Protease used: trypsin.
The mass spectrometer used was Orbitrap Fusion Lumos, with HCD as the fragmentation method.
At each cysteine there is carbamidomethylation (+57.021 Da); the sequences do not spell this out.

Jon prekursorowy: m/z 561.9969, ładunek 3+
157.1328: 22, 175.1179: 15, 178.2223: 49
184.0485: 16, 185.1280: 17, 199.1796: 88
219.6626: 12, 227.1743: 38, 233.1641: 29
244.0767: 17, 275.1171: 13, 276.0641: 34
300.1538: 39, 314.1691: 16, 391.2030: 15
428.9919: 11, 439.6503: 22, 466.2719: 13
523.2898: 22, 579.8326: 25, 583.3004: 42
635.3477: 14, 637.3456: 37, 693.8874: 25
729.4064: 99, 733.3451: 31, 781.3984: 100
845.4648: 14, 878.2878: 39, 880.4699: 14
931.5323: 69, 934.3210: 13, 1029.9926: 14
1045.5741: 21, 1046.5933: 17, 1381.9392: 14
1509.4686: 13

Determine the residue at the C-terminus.
That is arginine (R).

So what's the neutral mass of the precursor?
1682.969 Da, found by subtracting 1.00728 from the m/z and multiplying the difference by 3.

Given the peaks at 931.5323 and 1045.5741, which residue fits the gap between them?
The spacing of 114.0418 matches asparagine (N), whose residue mass is 114.0429.

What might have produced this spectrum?
* IIAIDINPAKFEIAR, 0.99

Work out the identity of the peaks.
* 175.1179 = y1
* 635.3477 = y5
* 931.5323 = y8
* 466.2719 = y8++
* 1045.5741 = y9
* 523.2898 = y9++
* 579.8326 = y10++
* 637.3456 = y11++
* 693.8874 = y12++
* 729.4064 = y13++
* 227.1743 = b2
* 199.1796 = a2
* 157.1328 = internal IA-CO
* 185.1280 = internal IA
* 300.1538 = internal AID
* 314.1691 = internal EIA

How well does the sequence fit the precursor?
Against the calculated m/z of 561.9979, the error is -1.8 ppm.

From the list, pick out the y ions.
y1, y5, y8, y9, y10, y11, y12 and y13.

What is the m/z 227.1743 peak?
m/z 227.1743 is due to b2, that is, the first 2 residues (II), charge 1+.